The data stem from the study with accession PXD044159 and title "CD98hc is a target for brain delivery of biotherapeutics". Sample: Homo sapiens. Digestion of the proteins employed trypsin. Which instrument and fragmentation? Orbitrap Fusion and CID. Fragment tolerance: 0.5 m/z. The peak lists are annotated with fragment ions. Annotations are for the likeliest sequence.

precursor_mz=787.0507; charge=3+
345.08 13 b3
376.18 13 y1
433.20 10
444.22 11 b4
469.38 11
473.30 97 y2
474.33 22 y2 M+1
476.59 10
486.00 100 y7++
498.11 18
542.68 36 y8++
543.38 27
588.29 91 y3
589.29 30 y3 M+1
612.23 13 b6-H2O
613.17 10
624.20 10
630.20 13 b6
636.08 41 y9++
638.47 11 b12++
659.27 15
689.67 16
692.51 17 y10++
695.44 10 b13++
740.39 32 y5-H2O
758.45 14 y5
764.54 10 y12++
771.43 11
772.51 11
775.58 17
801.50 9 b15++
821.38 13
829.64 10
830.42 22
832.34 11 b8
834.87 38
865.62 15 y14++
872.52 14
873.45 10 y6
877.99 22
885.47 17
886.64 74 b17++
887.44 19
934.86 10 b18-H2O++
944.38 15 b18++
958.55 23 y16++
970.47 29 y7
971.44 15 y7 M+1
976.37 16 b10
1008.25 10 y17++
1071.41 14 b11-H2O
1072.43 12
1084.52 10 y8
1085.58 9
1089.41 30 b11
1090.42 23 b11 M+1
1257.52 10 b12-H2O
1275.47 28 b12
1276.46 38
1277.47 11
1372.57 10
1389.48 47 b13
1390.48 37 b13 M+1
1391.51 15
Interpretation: C(cam)IAVGESDGSIWNPDGIDPK(tmt) [very high, 99%]
Mods: carbamidomethylation on C1 and a TMT 6/10/11-plex tag on K20; Chemical formula: C99[13C]4H160N25[15N]O35S; Matched intensity: 71%; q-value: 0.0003; Precursor neutral mass: 2358.130 Da; Order not shown by the fragments: C1-A3, G5-E6, S7-D8, G9-S10, G16-I17